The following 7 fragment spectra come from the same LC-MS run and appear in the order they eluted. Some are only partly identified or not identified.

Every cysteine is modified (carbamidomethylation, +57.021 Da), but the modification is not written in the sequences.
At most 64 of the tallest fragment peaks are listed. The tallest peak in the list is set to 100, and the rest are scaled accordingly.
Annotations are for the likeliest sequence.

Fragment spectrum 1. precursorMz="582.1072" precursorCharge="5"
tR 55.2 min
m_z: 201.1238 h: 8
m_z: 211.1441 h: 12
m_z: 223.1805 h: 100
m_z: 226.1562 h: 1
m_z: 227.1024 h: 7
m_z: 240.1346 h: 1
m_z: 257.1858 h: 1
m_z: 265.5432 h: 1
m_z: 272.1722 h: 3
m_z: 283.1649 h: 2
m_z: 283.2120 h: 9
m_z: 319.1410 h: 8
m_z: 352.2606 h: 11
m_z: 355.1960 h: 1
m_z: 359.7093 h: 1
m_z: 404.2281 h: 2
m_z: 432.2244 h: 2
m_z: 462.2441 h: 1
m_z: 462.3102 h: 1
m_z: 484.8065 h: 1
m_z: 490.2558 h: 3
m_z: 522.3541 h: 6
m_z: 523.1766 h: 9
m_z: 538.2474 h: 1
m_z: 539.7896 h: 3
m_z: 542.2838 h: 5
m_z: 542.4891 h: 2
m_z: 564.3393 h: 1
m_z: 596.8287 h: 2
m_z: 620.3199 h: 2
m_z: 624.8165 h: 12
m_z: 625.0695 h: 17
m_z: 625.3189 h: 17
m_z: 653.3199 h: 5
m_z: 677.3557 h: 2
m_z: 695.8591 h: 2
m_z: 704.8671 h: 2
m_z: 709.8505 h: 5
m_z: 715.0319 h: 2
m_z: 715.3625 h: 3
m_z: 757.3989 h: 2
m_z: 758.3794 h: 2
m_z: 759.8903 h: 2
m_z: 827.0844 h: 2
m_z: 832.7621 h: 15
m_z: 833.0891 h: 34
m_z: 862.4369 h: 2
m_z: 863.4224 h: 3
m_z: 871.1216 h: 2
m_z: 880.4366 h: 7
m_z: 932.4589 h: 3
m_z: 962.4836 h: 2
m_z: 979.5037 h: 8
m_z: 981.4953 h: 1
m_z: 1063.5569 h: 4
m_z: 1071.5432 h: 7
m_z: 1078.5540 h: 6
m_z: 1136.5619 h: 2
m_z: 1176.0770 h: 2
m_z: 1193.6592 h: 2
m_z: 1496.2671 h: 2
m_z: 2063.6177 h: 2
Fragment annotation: 201.12 b2; 490.26 y7^2; 538.25 y4; 539.79 y8^2; 564.34 b10^2; 695.86 y11-NH3^2; 757.40 y18^3; 832.76 y20^3; 833.09 y20^3 M+1; 862.44 y6-H2O; 880.44 y6; 962.48 y7-NH3; 979.50 y7; 1071.54 y17^2; 1078.55 y8
Plausible peptides: {"SLPLPEKPHKEENSEIVVWREFDK": "90%"}
Mods: none | Cleavages seen: 9 of 23

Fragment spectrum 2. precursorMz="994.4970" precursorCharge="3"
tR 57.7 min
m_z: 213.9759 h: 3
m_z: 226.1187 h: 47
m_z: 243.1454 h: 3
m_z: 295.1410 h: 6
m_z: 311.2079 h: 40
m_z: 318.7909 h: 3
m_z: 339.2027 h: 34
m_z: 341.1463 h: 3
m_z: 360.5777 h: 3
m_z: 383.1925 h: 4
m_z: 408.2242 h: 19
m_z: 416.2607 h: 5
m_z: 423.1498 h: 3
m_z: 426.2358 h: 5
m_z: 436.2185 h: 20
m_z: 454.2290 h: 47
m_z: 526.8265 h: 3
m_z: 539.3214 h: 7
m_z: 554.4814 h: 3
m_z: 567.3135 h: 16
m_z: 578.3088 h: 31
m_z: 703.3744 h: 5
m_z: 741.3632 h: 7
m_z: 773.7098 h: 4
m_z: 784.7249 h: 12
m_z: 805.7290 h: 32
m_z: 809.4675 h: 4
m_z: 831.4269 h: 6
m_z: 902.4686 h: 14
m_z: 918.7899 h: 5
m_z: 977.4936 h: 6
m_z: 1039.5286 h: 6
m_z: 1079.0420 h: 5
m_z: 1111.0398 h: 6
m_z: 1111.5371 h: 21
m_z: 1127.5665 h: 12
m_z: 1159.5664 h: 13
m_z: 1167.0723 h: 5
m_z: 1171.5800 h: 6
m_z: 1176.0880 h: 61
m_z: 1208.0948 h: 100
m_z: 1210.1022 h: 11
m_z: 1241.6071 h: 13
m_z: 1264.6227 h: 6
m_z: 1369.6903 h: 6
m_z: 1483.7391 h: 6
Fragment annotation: 226.12 internal PGA; 339.20 internal LPGA; 383.19 b4; 416.26 y3; 426.24 a5; 436.22 b5-H2O; 454.23 b5; 539.32 a6; 567.31 b6; 703.37 y6; 741.36 b15-H2O^2; 831.43 y7; 902.47 y8; 1039.53 y9; 1079.04 y20-CH4SO^2; 1111.04 y20^2; 1127.57 y21-CH4SO^2; 1159.57 y21^2; 1176.09 y22-CH4SO^2; 1208.09 y22^2; 1210.10 b24-H2O^2; 1241.61 y11; 1264.62 y23^2
Plausible peptides: {"DLPGAIPPPM(ox)SAAHQLQAMHAQSAELQR": "75%", "DLPGAIPPPMSAAHQLQAM(ox)HAQSAELQR": "15%"}
These differ only in where the modification sits.

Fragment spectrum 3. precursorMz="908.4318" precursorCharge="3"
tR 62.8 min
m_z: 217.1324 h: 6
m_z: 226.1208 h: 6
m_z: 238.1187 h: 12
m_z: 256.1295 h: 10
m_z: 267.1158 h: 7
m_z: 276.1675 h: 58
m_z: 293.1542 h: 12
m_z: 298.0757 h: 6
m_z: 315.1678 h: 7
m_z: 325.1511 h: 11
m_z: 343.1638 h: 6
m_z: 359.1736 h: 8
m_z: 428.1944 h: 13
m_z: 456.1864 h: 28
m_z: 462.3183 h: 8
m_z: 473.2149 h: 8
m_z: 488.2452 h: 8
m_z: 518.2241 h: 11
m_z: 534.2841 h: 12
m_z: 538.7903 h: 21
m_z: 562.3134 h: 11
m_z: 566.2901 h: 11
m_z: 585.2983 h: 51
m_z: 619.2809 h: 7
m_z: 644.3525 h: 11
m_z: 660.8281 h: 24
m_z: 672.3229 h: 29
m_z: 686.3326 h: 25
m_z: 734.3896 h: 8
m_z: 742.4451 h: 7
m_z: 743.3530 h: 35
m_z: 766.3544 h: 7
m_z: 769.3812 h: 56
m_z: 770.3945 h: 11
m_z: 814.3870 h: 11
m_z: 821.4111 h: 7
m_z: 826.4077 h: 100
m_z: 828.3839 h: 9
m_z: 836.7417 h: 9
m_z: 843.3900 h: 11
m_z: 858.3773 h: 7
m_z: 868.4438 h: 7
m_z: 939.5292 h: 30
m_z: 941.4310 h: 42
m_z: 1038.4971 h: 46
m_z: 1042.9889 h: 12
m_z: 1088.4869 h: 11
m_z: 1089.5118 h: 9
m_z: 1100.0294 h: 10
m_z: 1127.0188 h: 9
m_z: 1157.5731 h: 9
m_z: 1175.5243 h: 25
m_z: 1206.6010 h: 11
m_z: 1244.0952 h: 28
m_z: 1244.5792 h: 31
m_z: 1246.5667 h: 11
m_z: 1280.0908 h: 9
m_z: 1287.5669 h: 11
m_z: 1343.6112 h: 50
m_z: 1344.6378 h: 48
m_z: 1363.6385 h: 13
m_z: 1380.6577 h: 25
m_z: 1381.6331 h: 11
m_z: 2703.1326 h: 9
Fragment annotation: 238.12 internal PAS-H2O; 256.13 internal PAS; 276.17 y2; 293.15 y5^2; 359.17 b4; 456.19 b5-NH3; 473.21 b5; 488.25 y4; 518.22 internal PASFD; 585.30 y5; 672.32 y6; 769.38 y7; 826.41 y8; 843.39 y17^2; 941.43 y9; 1038.50 b12; 1088.49 y10; 1175.52 y11; 1206.60 b14; 1246.57 y12; 1343.61 y13; 1363.64 b16-NH3; 1380.66 b16
Plausible peptides: {"GGPFNPGSGGPLPASSPASFDGPSPPDTR": "99%"}
Mods: none | Cleavages seen: 15 of 28

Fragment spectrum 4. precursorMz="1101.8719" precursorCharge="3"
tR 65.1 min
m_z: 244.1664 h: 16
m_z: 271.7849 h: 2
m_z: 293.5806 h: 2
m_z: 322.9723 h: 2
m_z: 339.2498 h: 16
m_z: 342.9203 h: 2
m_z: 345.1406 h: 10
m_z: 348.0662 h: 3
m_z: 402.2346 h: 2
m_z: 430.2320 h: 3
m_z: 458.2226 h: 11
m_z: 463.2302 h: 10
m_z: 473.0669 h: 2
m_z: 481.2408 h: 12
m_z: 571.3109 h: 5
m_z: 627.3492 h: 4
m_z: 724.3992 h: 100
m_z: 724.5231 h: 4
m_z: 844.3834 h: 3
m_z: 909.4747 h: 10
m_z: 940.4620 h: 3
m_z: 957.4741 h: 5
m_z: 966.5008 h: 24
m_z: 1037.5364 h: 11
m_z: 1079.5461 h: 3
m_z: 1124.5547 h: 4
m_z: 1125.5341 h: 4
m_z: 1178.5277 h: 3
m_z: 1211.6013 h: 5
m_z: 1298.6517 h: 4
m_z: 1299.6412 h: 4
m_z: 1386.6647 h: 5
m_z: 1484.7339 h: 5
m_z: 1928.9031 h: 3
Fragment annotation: 244.17 y2; 345.14 b3; 402.23 y4; 430.23 a4; 458.22 b4; 481.24 internal PPQSA; 571.31 b5; 627.35 y6; 724.40 y7; 909.47 y9; 957.47 b9; 966.50 y10; 1037.54 y11; 1124.55 y12; 1211.60 y13; 1298.65 y14; 1484.73 y16
Plausible peptides: {"SQEILSQGNPFMGVSATAVSSSSAGGQPPQSAPK picked at isotope +1": "90%"}
Mods: none | Cleavages seen: 15 of 33

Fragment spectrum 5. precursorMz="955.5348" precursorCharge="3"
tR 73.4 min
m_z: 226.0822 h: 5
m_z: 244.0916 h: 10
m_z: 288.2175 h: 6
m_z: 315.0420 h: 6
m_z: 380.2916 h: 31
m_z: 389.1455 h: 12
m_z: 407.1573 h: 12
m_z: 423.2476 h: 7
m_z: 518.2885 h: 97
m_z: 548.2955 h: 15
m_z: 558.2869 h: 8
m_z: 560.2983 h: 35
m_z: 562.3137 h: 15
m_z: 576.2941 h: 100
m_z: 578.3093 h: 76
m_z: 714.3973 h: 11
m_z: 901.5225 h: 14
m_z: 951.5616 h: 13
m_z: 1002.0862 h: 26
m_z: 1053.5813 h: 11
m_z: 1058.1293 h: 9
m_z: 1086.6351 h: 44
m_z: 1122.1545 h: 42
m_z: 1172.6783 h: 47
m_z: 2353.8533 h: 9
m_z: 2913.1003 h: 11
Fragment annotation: 226.08 b2-H2O; 244.09 b2; 389.15 b3-H2O; 407.16 b3; 518.29 y9-NH3^2; 714.40 y6; 901.52 y16^2; 1058.13 y19^2; 1086.64 y20^2; 1122.15 y21^2; 1172.68 y22^2
Plausible peptides: {"ENYLTAGLTVGQVRPLVPLQPVTQNR picked at isotope +1": "90%"}
Mods: none | Cleavages seen: 8 of 25

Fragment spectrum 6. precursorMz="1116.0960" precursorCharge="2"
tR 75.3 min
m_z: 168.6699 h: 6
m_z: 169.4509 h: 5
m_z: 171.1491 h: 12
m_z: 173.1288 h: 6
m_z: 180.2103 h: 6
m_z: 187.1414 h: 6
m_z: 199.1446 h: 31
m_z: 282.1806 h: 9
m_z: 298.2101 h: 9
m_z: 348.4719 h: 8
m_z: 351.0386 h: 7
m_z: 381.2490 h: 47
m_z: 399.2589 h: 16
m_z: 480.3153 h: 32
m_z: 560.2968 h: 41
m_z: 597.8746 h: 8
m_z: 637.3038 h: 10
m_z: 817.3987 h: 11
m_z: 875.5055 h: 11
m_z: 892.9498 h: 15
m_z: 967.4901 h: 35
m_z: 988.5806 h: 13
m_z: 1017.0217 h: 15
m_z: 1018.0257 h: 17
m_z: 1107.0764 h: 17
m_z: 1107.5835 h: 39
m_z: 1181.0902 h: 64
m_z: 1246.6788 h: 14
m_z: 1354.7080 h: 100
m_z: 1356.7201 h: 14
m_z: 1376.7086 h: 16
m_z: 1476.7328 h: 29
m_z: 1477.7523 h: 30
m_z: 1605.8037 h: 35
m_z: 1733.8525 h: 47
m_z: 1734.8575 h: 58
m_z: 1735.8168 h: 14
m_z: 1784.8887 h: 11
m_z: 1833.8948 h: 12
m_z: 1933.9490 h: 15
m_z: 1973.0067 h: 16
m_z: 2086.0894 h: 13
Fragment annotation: 171.15 a2; 199.14 b2; 298.21 b3; 381.25 b4-H2O; 399.26 b4; 480.32 b5-H2O; 875.51 y8; 967.49 y17^2; 988.58 y9; 1017.02 y18^2; 1107.08 precursor-H2O^2; 1107.58 precursor-NH3^2; 1246.68 y11; 1476.73 y13; 1733.85 y15; 1734.86 y15 M+1; 1933.95 y17
Plausible peptides: {"VVVTVEQTEEELERAASTIK": "90%"}
Mods: none | Cleavages seen: 8 of 19

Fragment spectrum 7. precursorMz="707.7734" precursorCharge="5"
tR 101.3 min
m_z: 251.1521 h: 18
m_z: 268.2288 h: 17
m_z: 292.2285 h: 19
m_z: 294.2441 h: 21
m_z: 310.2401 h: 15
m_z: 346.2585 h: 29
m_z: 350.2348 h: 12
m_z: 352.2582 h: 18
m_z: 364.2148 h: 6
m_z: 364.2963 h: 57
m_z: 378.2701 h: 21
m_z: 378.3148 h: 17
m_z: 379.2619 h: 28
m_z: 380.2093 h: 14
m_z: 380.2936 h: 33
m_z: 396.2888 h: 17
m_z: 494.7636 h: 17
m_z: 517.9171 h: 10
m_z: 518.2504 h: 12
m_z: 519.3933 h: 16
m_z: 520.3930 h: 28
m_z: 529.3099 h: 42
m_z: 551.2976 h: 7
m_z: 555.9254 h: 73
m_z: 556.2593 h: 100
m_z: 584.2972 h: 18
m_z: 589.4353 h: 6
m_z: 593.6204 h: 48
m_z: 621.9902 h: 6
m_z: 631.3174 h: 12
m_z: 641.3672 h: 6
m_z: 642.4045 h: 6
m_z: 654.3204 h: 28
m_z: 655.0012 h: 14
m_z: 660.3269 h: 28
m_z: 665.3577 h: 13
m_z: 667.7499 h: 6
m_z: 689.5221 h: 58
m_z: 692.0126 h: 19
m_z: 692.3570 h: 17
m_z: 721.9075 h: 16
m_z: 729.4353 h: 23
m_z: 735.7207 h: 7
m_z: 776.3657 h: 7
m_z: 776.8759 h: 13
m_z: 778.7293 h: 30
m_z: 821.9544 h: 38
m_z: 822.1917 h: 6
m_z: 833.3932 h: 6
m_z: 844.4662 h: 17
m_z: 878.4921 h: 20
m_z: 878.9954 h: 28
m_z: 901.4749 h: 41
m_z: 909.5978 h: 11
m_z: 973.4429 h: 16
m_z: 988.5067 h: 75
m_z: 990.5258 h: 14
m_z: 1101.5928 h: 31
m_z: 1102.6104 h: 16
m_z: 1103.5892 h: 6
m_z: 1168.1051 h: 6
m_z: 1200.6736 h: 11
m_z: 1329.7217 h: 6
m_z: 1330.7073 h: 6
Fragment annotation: 251.15 b2; 494.76 y9^2; 517.92 b13^3; 518.25 b13^3 M+1; 529.31 y4; 551.30 y10^2; 555.93 b14^3; 556.26 b14^3 M+1; 593.62 b15^3; 631.32 b16^3; 642.40 y5; 660.33 b17^3; 665.36 y12^2; 721.91 y13^2; 729.44 y6; 735.72 b19^3; 776.37 b13^2; 778.73 b20^3; 821.95 y15^2; 833.39 b14^2; 844.47 y7; 878.49 y16^2; 879.00 y16^2 M+1; 901.47 y8; 973.44 b8; 988.51 y9; 1101.59 y10; 1200.67 y11; 1329.72 y12
Plausible peptides: {"HISDLYEDLRDGHNLISLLEVLSGDSLPREK picked at isotope +1": "90%"}
Mods: none | Cleavages seen: 17 of 30

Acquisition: The sample under study is from Homo sapiens. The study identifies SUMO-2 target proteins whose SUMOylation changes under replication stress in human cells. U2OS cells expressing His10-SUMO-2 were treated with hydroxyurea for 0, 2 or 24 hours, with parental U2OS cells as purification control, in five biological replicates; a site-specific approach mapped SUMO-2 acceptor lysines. Enzyme used for proteolysis: trypsin. Precursors were fragmented using HCD.